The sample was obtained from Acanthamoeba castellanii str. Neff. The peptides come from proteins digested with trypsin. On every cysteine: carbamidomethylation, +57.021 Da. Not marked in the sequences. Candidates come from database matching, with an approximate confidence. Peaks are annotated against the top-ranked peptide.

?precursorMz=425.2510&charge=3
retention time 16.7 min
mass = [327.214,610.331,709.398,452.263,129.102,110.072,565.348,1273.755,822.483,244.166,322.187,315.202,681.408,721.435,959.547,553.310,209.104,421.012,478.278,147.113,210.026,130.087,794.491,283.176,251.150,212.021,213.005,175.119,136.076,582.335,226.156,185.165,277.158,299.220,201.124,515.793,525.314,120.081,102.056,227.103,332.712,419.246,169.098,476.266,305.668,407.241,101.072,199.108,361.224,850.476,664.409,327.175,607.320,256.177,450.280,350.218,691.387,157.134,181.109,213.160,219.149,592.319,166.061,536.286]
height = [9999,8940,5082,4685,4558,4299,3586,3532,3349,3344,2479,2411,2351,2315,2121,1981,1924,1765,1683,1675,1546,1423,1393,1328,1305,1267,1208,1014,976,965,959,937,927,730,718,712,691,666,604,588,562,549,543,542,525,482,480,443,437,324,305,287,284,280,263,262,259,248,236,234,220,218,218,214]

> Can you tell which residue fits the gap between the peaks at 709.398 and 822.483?
Gap: 113.085 | Match: leucine or isoleucine (L/I) | Residue mass: 113.084

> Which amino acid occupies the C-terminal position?
K, that is, lysine.

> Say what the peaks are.
| m/z | ion |
|---|---|
| 327.214 | b3 |
| 610.331 | b6 |
| 709.398 | b7 |
| 452.263 | y4 |
| 129.102 | y1-H2O |
| 110.072 | imm. H |
| 565.348 | y5 |
| 822.483 | b8 |
| 244.166 | y2 |
| 322.187 | int(IHA) |
| 315.202 | y3 |
| 681.408 | a7 |
| 721.435 | y7 |
| 959.547 | b9 |
| 553.310 | b5 |
| 209.104 | int(HA) |
| 147.113 | y1 |
| 130.087 | y1-NH3 |
| 794.491 | a8 |
| 283.176 | y5++ |
| 251.150 | int(IH) |
| 582.335 | a6 |
| 226.156 | y2-H2O |
| 185.165 | int(VI-CO) |
| 277.158 | b5++ |
| 299.220 | a3 |
| 515.793 | b10++ |
| 525.314 | a5 |
| 102.056 | imm. E |
| 227.103 | int(PE) |
| 332.712 | y6++ |
| 419.246 | parent-H2O+++ |
| 169.098 | int(AP) |
| 305.668 | b6++ |
| 407.241 | b4-NH3 |
| 199.108 | int(PE-CO) |
| 361.224 | y7++ |
| 850.476 | y8 |
| 664.409 | y6 |
| 256.177 | b2 |
| 350.218 | int(VIH) |
| 691.387 | b7-H2O |
| 181.109 | int(HA-CO) |
| 213.160 | int(VI) |
| 592.319 | b6-H2O |
| 536.286 | b5-NH3 |

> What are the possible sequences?
1. RVAPEGVIHAPK 99%

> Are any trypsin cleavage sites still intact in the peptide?
The chain stayed uncut after R1, which makes 1.